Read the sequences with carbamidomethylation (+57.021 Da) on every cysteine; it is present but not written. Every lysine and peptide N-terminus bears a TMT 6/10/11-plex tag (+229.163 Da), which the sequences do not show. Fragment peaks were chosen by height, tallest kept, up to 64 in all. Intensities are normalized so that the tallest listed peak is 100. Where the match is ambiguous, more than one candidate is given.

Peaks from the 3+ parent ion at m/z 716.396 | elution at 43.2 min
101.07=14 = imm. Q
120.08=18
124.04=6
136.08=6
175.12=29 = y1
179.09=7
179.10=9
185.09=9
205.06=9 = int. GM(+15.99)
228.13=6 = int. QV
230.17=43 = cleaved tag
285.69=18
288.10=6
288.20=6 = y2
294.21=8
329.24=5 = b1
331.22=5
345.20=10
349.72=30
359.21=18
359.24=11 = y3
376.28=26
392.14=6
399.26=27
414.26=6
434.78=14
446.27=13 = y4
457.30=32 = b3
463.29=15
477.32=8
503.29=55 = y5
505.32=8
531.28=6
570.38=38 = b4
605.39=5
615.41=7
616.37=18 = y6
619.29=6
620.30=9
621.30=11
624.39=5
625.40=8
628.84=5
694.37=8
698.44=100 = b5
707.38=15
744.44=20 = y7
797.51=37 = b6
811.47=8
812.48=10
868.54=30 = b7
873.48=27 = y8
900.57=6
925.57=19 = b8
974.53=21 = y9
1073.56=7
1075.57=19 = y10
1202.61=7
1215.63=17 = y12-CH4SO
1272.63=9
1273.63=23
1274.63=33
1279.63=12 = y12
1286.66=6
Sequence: VGALQVAGM(+15.99)TTEQIGSAIR - firm
Modifications: oxidation on M9 | Formula: C88[13C]4H160N25[15N]O30S | Explained intensity: 56% | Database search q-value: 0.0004 | From protein: Polysaccharide export outer membrane protein (E8L03_20180, A0ABX6NK97) | Taxon: Oceanidesulfovibrio marinus | Residues whose order the peaks leave open: G2-A3

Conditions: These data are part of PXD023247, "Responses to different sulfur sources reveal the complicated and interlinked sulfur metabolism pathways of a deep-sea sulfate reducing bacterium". Organism of origin: Oceanidesulfovibrio marinus. Sample conditions: run type: fraction series; strain: CS1; material: cells. Digest: trypsin. Instrument: Q Exactive Plus, HCD.